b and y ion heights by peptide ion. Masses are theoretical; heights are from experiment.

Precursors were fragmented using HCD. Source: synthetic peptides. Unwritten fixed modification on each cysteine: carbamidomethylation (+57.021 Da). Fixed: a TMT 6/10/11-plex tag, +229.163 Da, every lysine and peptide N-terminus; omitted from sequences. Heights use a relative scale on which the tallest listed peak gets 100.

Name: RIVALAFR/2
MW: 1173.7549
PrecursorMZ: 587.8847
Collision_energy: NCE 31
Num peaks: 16
175.119 100 y1
322.187 4 y2
335.234 3 b4++
386.271 30 b1
391.776 7 b5++
393.224 3 y3
427.295 15 b6++
500.829 18 b7++
506.309 15 y4
577.346 5 y5
669.461 4 b4
676.414 13 y6
782.545 7 b5
789.498 51 y7
853.582 23 b6
1000.651 55 b7

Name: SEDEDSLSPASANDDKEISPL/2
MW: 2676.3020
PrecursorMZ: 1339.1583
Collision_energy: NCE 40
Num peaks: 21
229.155 10 y2
316.187 2 y3
317.202 22 b1
446.245 23 b2
561.272 84 b3
690.314 19 b4
805.341 100 b5
892.373 52 b6
915.571 16 y6
1005.457 26 b7
1030.598 7 y7
1060.505 4 b16++
1092.489 28 b8
1116.539 5 y19++
1125.026 4 b17++
1145.625 3 y8
1189.542 4 b9
1259.668 3 y9
1260.579 7 b10
1417.737 3 y11
1585.827 2 y13

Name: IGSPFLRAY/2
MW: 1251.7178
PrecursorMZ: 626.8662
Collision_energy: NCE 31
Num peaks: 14
182.081 12 y1
253.118 14 y2
343.254 37 b1
400.276 11 b2
409.219 5 y3
487.308 42 b3
500.811 100 b7++
536.329 30 b8++
669.372 2 y5
731.429 63 b5
766.425 24 y6
844.513 22 b6
853.457 9 y7
910.478 71 y8

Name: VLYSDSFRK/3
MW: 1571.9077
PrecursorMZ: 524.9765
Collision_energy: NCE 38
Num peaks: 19
266.692 1 y2++
329.239 20 b1
340.226 3 y3++
376.276 23 y1
383.742 100 y4++
441.256 2 y5++
442.323 21 b2
484.772 2 y6++
566.303 5 y7++
599.327 4 b8++
605.386 10 b3
622.845 17 y8++
692.418 5 b4
766.477 1 y4
807.445 27 b5
894.477 4 b6
968.536 1 y6
1131.600 2 y7
1244.684 1 y8

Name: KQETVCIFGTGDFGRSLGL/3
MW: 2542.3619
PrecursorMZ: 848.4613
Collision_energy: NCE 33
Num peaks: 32
132.102 2 y1
189.123 3 y2
294.218 3 b1++
358.247 4 b2++
422.768 18 b3++
473.292 29 b4++
522.826 28 b5++
587.428 5 b1
602.362 10 y6
602.842 100 b6++
659.384 50 b7++
732.918 27 b8++
749.430 43 y7
761.429 14 b9++
811.952 7 b10++
840.463 4 b11++
844.529 3 b3
864.457 3 y8
897.977 19 b12++
921.479 13 y9
945.577 5 b4
971.511 1 b13++
1000.022 1 b14++
1022.527 8 y10
1044.645 6 b5
1079.548 28 y11
1204.676 5 b6
1226.616 27 y12
1317.760 2 b7
1339.700 5 y13
1499.731 7 y14
1598.800 1 y15

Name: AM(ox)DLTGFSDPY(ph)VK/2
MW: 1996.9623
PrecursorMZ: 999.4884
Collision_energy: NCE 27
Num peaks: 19
301.207 4 b1
376.276 23 y1
448.243 2 b2
475.344 4 y2
563.270 17 b3
676.354 6 b4
777.401 6 b5
815.427 100 y4
834.423 2 b6
930.453 3 y5
981.491 11 b7
1017.486 6 y6
1068.523 2 b8
1164.554 1 y7
1183.550 53 b9
1221.575 4 y8
1322.623 2 y9
1435.707 6 y10
1622.701 3 b12

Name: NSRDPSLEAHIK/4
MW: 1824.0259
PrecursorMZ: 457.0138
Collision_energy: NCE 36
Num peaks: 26
276.171 1 y5+++
294.177 5 b3++
313.713 17 y3++
344.213 3 b1
349.232 7 y4++
351.690 32 b4++
376.276 82 y1
413.753 2 y5++
431.245 3 b2
443.733 11 b6++
446.232 3 b10+++
470.295 1 y6++
489.360 69 y2
500.275 17 b7++
513.811 4 y7++
562.337 6 y8++
564.796 100 b8++
600.315 60 b9++
626.419 9 y3
668.844 9 b10++
697.456 4 y4
702.373 4 b4
826.498 2 y5
999.542 1 b7
1128.585 6 b8
1199.622 5 b9

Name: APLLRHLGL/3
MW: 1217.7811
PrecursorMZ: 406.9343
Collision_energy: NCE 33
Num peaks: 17
132.102 13 y1
189.123 14 y2
301.207 31 b1
302.207 4 y3
390.768 63 b5++
398.260 2 b2
439.266 2 y4
459.298 100 b6++
459.798 40 y8++
511.344 12 b3
515.840 13 b7++
544.351 29 b8++
595.367 8 y5
624.428 5 b4
708.452 7 y6
780.529 6 b5
821.536 1 y7